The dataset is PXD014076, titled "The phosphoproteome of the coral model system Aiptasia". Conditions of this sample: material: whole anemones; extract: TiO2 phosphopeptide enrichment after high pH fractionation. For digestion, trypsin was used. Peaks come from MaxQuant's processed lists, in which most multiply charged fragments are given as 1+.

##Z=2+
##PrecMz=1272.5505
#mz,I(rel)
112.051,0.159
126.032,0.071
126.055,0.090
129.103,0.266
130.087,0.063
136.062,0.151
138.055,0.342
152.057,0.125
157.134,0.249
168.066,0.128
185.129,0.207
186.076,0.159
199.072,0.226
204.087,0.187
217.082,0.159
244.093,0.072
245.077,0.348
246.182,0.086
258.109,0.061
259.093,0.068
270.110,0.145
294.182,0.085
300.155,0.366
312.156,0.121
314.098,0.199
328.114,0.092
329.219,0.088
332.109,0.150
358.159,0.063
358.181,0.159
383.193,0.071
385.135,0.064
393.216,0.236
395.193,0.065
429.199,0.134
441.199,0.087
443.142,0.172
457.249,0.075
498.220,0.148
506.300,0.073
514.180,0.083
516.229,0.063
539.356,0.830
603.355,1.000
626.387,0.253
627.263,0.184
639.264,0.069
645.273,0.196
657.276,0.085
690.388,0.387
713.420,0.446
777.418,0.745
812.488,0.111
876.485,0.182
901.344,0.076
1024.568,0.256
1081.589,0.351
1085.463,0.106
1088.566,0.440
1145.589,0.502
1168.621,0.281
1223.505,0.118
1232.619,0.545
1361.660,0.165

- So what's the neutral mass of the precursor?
  (m/z − 1.00728) × 2 = 2543.086 Da.

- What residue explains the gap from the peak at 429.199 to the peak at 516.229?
  Gap 87.030: serine (S), residue mass 87.032.

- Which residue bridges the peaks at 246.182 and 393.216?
  Peak-to-peak difference 147.034; matches methionine (M) with oxidation, residue mass 147.035.

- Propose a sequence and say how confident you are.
    AIDESEIS(ph)EEESGPDVSSPLM(ox)VK [99%]

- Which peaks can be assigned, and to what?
  y2 = 246.182; y3 = 393.216; y4 = 506.300; y5 = 603.355; y6 = 690.388; y7 = 777.418; y8 = 876.485; y10 = 1088.566; y11 = 1145.589; y12 = 1232.619; y13 = 1361.660; b2 = 185.129; b3 = 300.155; b4 = 429.199; b5 = 516.229; b6 = 645.273; y1-H2O = 129.103; y1-NH3 = 130.087; y3-CH4SO = 329.219; y5-CH4SO = 539.356; y6-CH4SO = 626.387; y7-CH4SO = 713.420; y8-CH4SO = 812.488; y10-CH4SO = 1024.568; y11-CH4SO = 1081.589; y12-CH4SO = 1168.621; b5-H2O = 498.220; b6-H2O = 627.263; b10-H3PO4 = 1085.463; a2 = 157.134; int. ES-H2O = 199.072; int. ES = 217.082; int. DE = 245.077; int. EE = 259.093; int. GPD = 270.110; int. PDV = 312.156; int. DES-H2O = 314.098; int. DES = 332.109; int. IDE = 358.159; int. PLM(ox) = 358.181; int. PLM(ox)V = 457.249

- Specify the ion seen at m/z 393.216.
  The peak at m/z 393.216 belongs to y3, i.e. the last 3 residues (MVK), charge 1+.

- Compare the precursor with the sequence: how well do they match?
  The error is -0.4 ppm relative to the theoretical m/z of 1272.5510.

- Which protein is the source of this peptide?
  Uncharacterized protein (A0A913X2Y5), residues 1185 to 1207 (not unique: other genes encoding it, 2).